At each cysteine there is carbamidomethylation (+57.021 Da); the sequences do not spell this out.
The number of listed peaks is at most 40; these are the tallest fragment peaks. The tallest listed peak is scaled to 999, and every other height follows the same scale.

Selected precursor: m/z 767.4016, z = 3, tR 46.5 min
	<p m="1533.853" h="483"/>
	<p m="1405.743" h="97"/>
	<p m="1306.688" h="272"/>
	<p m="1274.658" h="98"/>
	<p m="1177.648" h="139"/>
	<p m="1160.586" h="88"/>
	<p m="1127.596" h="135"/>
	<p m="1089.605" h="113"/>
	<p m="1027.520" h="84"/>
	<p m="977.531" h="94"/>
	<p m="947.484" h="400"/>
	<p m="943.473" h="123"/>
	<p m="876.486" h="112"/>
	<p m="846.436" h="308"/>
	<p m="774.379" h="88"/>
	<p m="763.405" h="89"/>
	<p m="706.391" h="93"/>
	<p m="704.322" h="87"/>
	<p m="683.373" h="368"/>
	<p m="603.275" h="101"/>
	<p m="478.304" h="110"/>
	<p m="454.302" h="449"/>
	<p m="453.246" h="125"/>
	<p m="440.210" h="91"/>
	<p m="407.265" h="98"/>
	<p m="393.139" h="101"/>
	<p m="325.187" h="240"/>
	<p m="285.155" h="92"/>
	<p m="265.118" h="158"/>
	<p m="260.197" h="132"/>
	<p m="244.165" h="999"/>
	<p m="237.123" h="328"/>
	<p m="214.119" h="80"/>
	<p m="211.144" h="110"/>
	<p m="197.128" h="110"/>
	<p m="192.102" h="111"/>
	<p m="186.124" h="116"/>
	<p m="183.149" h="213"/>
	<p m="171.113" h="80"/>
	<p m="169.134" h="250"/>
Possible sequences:
1. YTPVQQGPVGINVTYGGDPIPK: 0.90
Modified residues: none
Chemical formula: C105H162N26O32
Calculated monoisotopic mass: 2299.1848 Da
Order taken from the database: Y1-T2, P3-G7, P8-G10, N12-V13, G16-D18, P19-I20, P21-K22
Peaks accounted for: 169.134 (PV-CO internal) | 171.113 (GI internal) | 183.149 (PI-CO internal) | 186.124 (NV-CO internal) | 197.128 (PV internal) | 211.144 (PI internal) | 214.119 (NV internal) | 237.123 (a2) | 244.165 (y2) | 265.118 (b2) | 285.155 (GIN internal) | 325.187 (PVQ internal) | 393.139 (YGGD internal) | 453.246 (PVQQ internal) | 454.302 (y4) | 683.373 (y7) | 774.379 (b7) | 846.436 (y8) | 947.484 (y9) | 1027.520 (b10) | 1160.586 (y11)
Another precursor seems to contribute: KVESLQEEIAFLK, 2+, precursor 767.43. Ions: 260.197 (y2) | 407.265 (y3) | 478.304 (y4) | 943.473 (b8) | 977.531 (y8) | 1127.596 (b10) | 1177.648 (y10) | 1274.658 (b11) | 1306.688 (y11)

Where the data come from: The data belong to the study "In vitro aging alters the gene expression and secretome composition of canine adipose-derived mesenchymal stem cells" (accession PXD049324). The sample derives from Canis lupus familiaris. Proteolysis: trypsin. These spectra were measured on Q Exactive Plus.